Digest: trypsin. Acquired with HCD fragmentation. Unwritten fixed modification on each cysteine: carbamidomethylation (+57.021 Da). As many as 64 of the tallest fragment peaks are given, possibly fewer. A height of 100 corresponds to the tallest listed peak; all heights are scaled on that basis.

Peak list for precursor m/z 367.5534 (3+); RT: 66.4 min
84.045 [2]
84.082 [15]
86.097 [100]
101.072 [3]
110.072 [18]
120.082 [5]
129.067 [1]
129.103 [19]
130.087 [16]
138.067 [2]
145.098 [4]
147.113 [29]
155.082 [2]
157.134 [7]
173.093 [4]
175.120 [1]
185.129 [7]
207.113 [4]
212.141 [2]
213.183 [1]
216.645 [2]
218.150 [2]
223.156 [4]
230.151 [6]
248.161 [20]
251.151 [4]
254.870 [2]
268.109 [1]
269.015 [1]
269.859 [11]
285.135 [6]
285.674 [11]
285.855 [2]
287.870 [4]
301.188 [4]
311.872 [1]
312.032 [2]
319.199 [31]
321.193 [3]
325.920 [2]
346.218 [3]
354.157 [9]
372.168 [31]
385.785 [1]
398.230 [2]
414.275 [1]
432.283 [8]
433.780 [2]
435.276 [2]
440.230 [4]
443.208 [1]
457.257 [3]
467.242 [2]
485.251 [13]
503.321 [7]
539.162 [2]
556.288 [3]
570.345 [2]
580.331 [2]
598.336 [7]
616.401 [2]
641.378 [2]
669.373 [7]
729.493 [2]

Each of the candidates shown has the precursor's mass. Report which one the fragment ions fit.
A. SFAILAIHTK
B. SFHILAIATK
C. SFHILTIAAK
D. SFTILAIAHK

Option B, SFHILAIATK.

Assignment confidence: 99%
Matched peaks:
86.097,imm. L/I
372.168,b3
319.199,y3
147.113,y1
248.161,y2
129.103,y1-H2O
110.072,imm. H
130.087,y1-NH3
84.082,imm. K-NH3
485.251,b4
354.157,b3-H2O
432.283,y4
598.336,b5
157.134,int. LA-CO
503.321,y5
185.129,int. LA
669.373,b6
230.151,y2-H2O
285.135,int. FH
120.082,imm. F
173.093,int. AT
301.188,y3-H2O
207.113,a2
251.151,int. HI
223.156,int. HI-CO
145.098,int. AT-CO
457.257,a4
216.645,y4²⁺
616.401,y6
433.780,y8²⁺
155.082,int. AT-H2O
641.378,a6
467.242,b4-H2O
570.345,a5
435.276,int. HILA
580.331,b5-H2O
729.493,y7
414.275,y4-H2O